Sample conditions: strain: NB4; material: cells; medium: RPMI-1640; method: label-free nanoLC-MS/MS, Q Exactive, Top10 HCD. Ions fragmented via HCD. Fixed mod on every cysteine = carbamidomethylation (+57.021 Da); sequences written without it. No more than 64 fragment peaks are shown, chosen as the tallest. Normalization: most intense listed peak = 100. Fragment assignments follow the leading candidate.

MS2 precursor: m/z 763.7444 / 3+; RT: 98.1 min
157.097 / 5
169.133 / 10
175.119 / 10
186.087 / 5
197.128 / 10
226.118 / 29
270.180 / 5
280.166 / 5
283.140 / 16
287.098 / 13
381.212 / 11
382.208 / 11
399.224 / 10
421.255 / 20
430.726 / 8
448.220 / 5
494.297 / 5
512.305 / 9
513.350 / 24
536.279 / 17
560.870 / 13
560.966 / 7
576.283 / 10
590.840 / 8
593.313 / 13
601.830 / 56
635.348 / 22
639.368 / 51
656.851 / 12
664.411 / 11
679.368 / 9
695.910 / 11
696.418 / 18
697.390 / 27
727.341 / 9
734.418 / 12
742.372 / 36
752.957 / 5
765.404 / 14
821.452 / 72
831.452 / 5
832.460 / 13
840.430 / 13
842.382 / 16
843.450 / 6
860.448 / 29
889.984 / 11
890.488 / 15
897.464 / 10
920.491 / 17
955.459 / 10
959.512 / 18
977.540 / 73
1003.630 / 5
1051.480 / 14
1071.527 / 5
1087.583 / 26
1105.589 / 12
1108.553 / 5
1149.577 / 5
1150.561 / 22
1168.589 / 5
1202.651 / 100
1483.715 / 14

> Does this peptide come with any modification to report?
None.

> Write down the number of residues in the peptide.
21 amino acid residues.

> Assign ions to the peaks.
y1+ +R at 175.119, y3+ +FV at 421.255, y4+ +D at 536.279, y5+ +V at 635.348, y6+ +V at 734.418, y7+ +S at 821.452, y9+ +GV at 977.540, y10+ +Q at 1105.589, y11+ +P at 1202.651, y11++ at 601.830, b4+ at 399.224, b5+ +L at 512.305, b7+ +GQ at 697.390, b8+ +Y at 860.448, b9+ +V at 959.512, b10+ +Q at 1087.583, y11-NH3++ at 593.313, y12-H2O++ at 656.851, b3-H2O+ at 280.166, b4-H2O+ at 381.212, b5-H2O+ at 494.297, b7-H2O+ at 679.368, a2+ at 157.097, a3+ at 270.180, a8+ at 832.460, int. GQ at 186.087, int. QP at 226.118, int. PQG at 283.140, int. PQGV at 382.208, int. GQYV at 448.220

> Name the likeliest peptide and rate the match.
  PSITLGQYVQPQGVSVVDFVR [0.99]

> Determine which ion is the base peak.
The peak at m/z 1202.651 is y11+: the last 11 residues (PQGVSVVDFVR), charge 1+.

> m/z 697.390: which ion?
The signal at m/z 697.390 is annotated b7+: the first 7 residues (PSITLGQ), charge 1+.